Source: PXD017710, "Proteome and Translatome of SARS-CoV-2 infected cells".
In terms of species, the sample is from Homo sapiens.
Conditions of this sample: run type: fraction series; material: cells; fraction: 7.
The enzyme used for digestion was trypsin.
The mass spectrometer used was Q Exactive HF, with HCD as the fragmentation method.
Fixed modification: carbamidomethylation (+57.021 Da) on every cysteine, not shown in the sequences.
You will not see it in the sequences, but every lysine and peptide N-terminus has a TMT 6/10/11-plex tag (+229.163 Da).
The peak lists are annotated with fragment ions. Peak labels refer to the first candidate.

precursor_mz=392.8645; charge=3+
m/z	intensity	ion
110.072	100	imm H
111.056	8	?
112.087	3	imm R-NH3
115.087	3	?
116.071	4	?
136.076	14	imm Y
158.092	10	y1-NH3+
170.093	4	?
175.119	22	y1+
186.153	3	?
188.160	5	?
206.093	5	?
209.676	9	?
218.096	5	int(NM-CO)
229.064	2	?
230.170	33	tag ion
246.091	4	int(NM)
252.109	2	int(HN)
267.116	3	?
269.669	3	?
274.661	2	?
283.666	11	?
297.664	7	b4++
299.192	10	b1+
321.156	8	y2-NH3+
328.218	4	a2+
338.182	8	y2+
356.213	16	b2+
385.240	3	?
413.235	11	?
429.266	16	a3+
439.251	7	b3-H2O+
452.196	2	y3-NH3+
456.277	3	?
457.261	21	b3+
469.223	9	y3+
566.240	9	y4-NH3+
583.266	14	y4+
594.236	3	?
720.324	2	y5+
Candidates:
1. S(-18.01)GTHNMYR, probability 85%
PTMs: dehydration on S1 | Molecular formula: C47[13C]4H78N15[15N]O14S | Calculated monoisotopic mass: 1175.5709 Da | Bonds covered: 7 of 7 | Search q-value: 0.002 | From protein: Large ribosomal subunit protein eL20 (RPL18A, Q02543) | Protein's organism: Homo sapiens | Precursor neutral mass: 1175.572 Da | Residues the ladder does not order: none